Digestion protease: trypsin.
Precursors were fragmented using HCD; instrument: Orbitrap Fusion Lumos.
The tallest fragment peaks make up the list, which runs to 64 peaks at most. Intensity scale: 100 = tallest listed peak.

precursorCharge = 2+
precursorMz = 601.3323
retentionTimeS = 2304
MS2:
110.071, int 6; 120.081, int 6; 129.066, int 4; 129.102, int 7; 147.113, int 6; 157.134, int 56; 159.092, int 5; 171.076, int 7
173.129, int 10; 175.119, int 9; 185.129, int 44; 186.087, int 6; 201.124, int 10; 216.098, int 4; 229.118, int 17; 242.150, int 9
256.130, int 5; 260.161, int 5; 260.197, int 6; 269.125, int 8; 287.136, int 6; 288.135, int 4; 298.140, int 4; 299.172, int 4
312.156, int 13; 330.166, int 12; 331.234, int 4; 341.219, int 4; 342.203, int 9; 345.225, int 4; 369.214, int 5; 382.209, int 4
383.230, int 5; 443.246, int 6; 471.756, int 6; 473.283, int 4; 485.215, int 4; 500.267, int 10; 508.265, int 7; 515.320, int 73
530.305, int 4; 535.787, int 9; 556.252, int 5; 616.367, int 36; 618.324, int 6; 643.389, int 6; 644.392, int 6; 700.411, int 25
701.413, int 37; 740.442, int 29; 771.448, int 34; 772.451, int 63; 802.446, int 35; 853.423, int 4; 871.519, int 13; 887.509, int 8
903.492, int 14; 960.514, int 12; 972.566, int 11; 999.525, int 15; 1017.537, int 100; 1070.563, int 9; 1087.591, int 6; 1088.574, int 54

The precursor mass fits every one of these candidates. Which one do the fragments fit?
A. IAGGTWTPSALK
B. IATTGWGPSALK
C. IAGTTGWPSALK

(A)

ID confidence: 99%
Explained peaks: 129.066 is int. AG, 129.102 is y1-H2O, 147.113 is y1, 157.134 is a2, 159.092 is W immonium, 185.129 is b2, 186.087 is int. AGG, 216.098 is int. GGT, 242.150 is b3, 256.130 is int. PSA, 260.197 is y2, 287.136 is int. AGGT, 288.135 is int. TW, 299.172 is b4, 331.234 is y3, 369.214 is int. PSAL, 382.209 is b5-H2O, 443.246 is y8-H2O^2+, 471.756 is y9-H2O^2+, 500.267 is y10-H2O^2+, 515.320 is y5, 535.787 is y11-H2O^2+, 616.367 is y6, 802.446 is y7, 853.423 is b9-H2O, 903.492 is y8, 960.514 is y9, 999.525 is y10-H2O, 1017.537 is y10, 1070.563 is y11-H2O, 1088.574 is y11